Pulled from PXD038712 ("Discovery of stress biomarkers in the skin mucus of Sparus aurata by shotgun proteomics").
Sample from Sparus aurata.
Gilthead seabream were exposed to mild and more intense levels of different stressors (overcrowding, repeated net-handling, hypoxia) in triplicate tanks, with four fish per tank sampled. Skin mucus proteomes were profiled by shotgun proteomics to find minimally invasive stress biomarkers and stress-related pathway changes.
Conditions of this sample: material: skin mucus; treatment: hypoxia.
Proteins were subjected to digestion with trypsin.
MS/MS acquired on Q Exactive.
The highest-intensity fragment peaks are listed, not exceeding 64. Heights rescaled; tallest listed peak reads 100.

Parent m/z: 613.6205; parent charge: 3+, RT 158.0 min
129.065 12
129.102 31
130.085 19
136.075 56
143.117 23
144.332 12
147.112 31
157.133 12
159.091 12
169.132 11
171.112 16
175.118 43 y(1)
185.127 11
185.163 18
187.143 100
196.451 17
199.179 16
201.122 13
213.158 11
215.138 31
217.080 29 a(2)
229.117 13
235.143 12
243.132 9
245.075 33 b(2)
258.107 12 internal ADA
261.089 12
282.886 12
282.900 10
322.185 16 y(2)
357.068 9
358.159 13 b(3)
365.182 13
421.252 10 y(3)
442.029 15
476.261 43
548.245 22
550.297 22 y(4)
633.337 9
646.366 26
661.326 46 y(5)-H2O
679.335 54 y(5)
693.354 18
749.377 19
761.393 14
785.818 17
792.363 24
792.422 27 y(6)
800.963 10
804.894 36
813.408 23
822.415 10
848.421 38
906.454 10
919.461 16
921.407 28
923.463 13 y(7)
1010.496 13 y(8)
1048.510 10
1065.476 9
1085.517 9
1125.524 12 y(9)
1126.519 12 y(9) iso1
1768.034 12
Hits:
  DELADAVDSMIEEVFR 0.99
Mods: none
Elemental formula: C78H123N19O30S
Precursor mass error: -0.4 ppm
Intensity explained: 27%
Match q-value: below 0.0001
Taxon: Sparus aurata